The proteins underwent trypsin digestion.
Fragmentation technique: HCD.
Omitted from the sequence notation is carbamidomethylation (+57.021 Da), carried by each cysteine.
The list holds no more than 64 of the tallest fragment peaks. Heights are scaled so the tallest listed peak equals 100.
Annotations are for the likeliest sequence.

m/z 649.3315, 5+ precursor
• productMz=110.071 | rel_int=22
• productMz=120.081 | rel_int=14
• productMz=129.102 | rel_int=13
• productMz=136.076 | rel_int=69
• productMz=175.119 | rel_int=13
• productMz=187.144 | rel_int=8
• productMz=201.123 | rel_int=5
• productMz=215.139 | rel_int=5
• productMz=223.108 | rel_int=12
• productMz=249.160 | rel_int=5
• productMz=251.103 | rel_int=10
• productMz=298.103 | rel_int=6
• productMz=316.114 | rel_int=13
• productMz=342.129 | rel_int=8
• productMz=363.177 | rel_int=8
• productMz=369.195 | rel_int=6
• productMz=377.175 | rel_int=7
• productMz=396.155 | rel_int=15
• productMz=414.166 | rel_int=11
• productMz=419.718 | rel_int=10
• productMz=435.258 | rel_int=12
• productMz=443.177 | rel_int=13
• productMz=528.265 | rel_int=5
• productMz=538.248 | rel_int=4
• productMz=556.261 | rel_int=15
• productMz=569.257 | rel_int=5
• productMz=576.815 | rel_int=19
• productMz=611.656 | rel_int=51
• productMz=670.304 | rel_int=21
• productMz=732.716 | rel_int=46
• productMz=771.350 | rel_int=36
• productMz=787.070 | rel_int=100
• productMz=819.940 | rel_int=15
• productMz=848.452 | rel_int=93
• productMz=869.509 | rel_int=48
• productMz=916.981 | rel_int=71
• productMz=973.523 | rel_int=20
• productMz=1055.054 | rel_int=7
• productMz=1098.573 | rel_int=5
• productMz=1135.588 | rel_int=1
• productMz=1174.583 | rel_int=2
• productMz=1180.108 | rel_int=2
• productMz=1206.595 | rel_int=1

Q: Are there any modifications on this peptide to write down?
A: Negative.

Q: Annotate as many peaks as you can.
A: {"110.071": "imm H", "136.076": "imm Y", "175.119": "y1", "187.144": "TI-CO internal", "201.123": "LS internal", "215.139": "TI internal", "223.108": "YS-CO internal", "251.103": "YS internal", "342.129": "PED internal", "396.155": "YSY-H2O internal", "414.166": "YSY internal", "443.177": "b4", "528.265": "a5", "538.248": "b5-H2O", "556.261": "b5", "569.257": "PEDLN internal", "576.815": "y9²⁺", "611.656": "y15³⁺", "670.304": "b6", "732.716": "y18³⁺", "771.350": "b7", "787.070": "y19³⁺", "819.940": "y13²⁺", "848.452": "y14²⁺", "916.981": "y15²⁺", "973.523": "y16²⁺", "1055.054": "y17²⁺", "1098.573": "y18²⁺", "1135.588": "y9-NH3", "1180.108": "y19²⁺"}

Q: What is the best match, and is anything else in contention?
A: TPEDLNTIYSYLHGMEILSNLREHQLR [very high, 98%]

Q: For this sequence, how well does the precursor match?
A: Error in ppm: +0.7 (calculated m/z 649.3311).

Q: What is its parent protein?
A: Rap guanine nucleotide exchange factor 6 (RAPGEF6, Q8TEU7), residues 21 to 47.